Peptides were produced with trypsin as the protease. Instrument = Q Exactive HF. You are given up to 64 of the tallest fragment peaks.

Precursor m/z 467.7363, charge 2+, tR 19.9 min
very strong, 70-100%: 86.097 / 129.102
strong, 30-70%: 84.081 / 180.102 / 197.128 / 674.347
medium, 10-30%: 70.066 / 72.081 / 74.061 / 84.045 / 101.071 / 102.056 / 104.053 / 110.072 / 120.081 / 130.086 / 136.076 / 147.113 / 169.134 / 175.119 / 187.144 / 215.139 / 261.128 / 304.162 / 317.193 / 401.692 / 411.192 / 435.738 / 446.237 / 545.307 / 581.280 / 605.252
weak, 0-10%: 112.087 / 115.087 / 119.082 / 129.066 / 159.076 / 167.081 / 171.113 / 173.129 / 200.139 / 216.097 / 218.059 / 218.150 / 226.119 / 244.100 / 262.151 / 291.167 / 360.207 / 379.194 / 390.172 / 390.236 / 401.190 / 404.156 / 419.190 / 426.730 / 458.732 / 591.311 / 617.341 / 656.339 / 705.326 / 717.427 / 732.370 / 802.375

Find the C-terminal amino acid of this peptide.
Arginine (R).

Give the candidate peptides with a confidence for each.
{"LM[Oxidation]EVEAAR": "very high, 99%"}

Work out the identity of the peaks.
72.081 [immonium V], 84.045 [immonium E-H2O], 86.097 [immonium L/I], 102.056 [immonium E], 104.053 [immonium M], 112.087 [immonium R-NH3], 175.119 [y1], 197.128 [b2-CH4SO], 261.128 [b2], 317.193 [y3], 379.194 [y7-CH4SO(2+)], 390.172 [b3], 411.192 [y7(2+)], 435.738 [prec-CH4SO(2+)], 446.237 [y4], 458.732 [prec-H2O(2+)], 545.307 [y5], 656.339 [y6-H2O], 674.347 [y6]

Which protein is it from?
Myosin heavy chain, non-muscle (A0A7M7PWB7), residues 1279 to 1286 (shared; other genes: 3).